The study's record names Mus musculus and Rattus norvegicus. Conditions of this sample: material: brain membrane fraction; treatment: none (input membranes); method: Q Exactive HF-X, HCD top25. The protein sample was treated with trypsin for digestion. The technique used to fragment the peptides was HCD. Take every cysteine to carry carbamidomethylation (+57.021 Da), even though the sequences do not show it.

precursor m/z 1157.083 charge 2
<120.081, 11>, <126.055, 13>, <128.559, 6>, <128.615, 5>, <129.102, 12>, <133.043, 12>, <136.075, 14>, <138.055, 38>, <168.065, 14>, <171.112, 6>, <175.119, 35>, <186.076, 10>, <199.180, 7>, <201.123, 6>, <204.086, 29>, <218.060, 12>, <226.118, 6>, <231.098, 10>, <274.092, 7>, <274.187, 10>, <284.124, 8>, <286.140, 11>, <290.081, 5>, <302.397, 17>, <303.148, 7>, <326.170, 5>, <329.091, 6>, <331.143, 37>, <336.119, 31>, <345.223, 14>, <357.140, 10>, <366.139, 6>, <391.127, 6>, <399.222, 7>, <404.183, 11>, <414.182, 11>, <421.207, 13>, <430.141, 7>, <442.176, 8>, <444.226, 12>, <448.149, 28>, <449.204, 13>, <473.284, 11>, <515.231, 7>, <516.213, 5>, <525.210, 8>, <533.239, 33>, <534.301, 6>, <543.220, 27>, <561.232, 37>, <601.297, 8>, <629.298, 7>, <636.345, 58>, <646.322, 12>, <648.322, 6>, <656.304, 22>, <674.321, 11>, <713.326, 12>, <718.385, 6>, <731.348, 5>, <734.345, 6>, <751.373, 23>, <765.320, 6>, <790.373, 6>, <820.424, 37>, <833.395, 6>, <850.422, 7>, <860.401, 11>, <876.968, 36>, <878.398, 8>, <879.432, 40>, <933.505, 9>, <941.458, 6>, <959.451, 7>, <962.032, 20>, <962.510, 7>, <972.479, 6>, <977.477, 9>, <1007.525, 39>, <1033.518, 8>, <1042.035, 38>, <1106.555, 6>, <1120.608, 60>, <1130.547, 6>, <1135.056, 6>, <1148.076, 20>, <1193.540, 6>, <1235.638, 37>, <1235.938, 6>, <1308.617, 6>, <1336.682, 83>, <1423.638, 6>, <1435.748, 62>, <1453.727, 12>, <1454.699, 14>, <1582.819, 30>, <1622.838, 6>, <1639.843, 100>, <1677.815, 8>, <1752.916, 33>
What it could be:
- TECGLLGFVTDLKQDYQAVR, probability 0.99
Elemental formula: C101H161N27O33S | Explained intensity: 70% | Order not shown by the fragments: none
Peak labels: 120.081: imm F | 133.043: imm C(cam) | 136.075: imm Y | 171.112: internal-GL | 175.119: y1 | 201.123: internal-VT | 218.060: internal-CG | 231.098: b2 | 274.187: y2 | 290.081: internal-EC | 331.143: internal-CGL | 345.223: y3 | 391.127: b3 | 430.141: b4-H2O | 444.226: internal-CGLL | 448.149: b4 | 473.284: y4 | 533.239: a5 | 543.220: b5-H2O | 561.232: b5 | 636.345: y5 | 646.322: a6 | 656.304: b6-H2O | 674.321: b6 | 713.326: b7-H2O | 718.385: y12^2+ | 734.345: y6-NH3 | 751.373: y6 | 820.424: y14^2+ | 850.422: a8 | 860.401: b8-H2O | 876.968: y15^2+ | 878.398: b8 | 879.432: y7 | 933.505: y16^2+ | 977.477: b9 | 1007.525: y8 | 1033.518: y18-NH3^2+ | 1042.035: y18^2+ | 1106.555: y19^2+ | 1120.608: y9 | 1148.076: prec-H2O^2+ | 1193.540: b11 | 1235.638: y10 | 1336.682: y11 | 1435.748: y12 | 1582.819: y13 | 1639.843: y14 | 1677.815: b15 | 1752.916: y15